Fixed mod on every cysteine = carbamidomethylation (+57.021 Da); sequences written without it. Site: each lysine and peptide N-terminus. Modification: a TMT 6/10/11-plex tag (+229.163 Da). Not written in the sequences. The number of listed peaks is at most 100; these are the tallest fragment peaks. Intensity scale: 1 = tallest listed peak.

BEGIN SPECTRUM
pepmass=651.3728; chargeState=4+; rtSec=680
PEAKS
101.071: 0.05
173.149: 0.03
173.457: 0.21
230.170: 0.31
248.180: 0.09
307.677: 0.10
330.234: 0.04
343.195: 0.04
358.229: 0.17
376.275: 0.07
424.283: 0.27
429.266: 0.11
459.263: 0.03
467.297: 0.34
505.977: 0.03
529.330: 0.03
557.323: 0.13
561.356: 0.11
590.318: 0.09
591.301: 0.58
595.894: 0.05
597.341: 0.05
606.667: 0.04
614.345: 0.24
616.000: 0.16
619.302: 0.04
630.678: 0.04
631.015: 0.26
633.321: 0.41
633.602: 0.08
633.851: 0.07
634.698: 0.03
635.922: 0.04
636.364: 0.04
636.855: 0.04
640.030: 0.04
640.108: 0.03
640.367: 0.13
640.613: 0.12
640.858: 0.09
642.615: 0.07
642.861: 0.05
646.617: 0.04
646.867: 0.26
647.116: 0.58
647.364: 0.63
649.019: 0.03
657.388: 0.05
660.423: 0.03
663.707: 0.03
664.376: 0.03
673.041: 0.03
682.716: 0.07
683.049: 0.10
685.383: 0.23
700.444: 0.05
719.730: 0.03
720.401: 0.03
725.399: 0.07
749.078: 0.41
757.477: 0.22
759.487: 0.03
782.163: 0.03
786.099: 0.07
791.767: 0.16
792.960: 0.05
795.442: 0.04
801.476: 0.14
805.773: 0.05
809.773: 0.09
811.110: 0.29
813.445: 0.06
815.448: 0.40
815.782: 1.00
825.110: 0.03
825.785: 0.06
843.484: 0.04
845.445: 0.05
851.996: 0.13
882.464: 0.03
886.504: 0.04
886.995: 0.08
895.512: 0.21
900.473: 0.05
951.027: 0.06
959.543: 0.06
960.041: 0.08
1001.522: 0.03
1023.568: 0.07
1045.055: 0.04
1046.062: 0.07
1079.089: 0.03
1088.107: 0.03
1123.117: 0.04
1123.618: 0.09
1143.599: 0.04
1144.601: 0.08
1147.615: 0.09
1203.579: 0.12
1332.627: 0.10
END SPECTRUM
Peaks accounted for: 376.275 (y1), 561.356 (y3), 660.423 (y4), 757.477 (y5), 635.922 (y7++), 424.283 (y7+++), 700.444 (y8++), 467.297 (y8+++), 801.476 (y10++), 851.996 (y11++), 895.512 (y12++), 597.341 (y12+++), 959.543 (y13++), 640.030 (y13+++), 663.707 (y14+++), 1023.568 (y15++), 682.716 (y15+++), 725.399 (y16+++), 1123.117 (y17++), 749.078 (y17+++), 358.229 (b1), 429.266 (b2), 557.323 (b3), 614.345 (b4), 685.383 (b5), 813.445 (b6), 900.473 (b7), 1001.522 (b8), 1203.579 (b10), 1332.627 (b11), 845.445 (b12++), 616.000 (b13+++), 792.960 (y10-NH3++), 843.484 (y11-NH3++), 886.504 (y12-H2O++), 886.995 (y12-NH3++), 951.027 (y13-NH3++), 1079.089 (y16-NH3++), 882.464 (b7-H2O), 330.234 (a1), 529.330 (a3), 657.388 (a5), 646.867 (prec-H2O++++), 647.116 (prec-NH3++++), 101.071 (imm. Q), 230.170 (cleaved tag), 647.364 (prec-NH3++++ M+1), 683.049 (y15+++ M+1), 960.041 (y13++ M+1), 1123.618 (y17++ M+1)
Putative IDs:
- QAQGAQSTSDEKRPVGQK (prob. 0.90)
Modified residues: only the fixed ones | Formula: C101[13C]12H191N30[15N]3O36 | Monoisotopic mass: 2601.4443 Da | Mass error: +6.8 ppm | Cleavages seen: 15 of 17 | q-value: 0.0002 | Source protein: Phosphatidylinositol 4-phosphate 5-kinase type-1 gamma (PIP5K1C, O60331) | Residues: 334-351 | Protein's organism: Homo sapiens | Residues the ladder does not order: S9-D10, G16-Q17

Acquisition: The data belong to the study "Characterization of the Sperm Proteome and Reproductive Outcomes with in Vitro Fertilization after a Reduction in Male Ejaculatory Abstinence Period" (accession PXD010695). The sample material stems from Homo sapiens. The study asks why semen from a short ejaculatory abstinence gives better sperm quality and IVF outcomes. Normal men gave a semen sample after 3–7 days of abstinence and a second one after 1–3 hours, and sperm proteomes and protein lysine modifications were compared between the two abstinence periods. Experimental condition: material: sperm from semen; clinical group: normal. enzyme=trypsin. Setup: Orbitrap Fusion, HCD.